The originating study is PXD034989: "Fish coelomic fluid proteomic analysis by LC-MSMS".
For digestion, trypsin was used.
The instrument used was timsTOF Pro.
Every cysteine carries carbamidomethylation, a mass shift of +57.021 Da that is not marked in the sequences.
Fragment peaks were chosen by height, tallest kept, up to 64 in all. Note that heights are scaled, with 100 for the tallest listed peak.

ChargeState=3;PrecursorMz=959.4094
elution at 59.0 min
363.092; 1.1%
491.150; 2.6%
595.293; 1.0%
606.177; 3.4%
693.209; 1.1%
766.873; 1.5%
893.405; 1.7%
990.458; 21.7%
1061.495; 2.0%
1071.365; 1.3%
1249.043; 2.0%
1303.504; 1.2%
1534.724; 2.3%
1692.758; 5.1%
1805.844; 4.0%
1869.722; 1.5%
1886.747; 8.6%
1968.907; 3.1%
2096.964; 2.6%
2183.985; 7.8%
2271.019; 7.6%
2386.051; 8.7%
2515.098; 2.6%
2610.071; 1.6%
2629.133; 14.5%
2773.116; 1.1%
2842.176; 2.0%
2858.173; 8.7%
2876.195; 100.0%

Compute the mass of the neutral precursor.
2875.206 Da, found by subtracting 1.00728 from the m/z and multiplying the difference by 3.

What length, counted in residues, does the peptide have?
Peptide length = 25 residues.

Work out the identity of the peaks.
y8 at 893.405 | y9 +P at 990.458 | y10 +A at 1061.495 | y11^2 +K at 595.293 | y14^2 +DID at 766.873 | y15 +C at 1692.758 | y16 +L at 1805.844 | y17 +Y at 1968.907 | y18 +Q at 2096.964 | y19 +S at 2183.985 | y20 +S at 2271.019 | y21 +D at 2386.051 | y23 +DQ at 2629.133 | b3 +SCD at 363.092 | b4 +Q at 491.150 | b5 +D at 606.177 | b6 +S at 693.209 | b9 +SQY at 1071.365 | b16 at 1886.747 | y22-17^2 at 1249.043 | b16-17 at 1869.722 | prec at 2876.195

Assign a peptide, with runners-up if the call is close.
SCDQDSSQYLCDIDKAPPNSDFTGR
Reliability: 99%

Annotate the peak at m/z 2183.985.
For m/z 2183.985, the assignment is y19: the last 19 residues (SQYLCDIDKAPPNSDFTGR), charge 1+.

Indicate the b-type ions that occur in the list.
b3, b4, b5, b6, b9 and b16.

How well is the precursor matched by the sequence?
Calculated m/z 959.4081 implies an error of +1.3 ppm.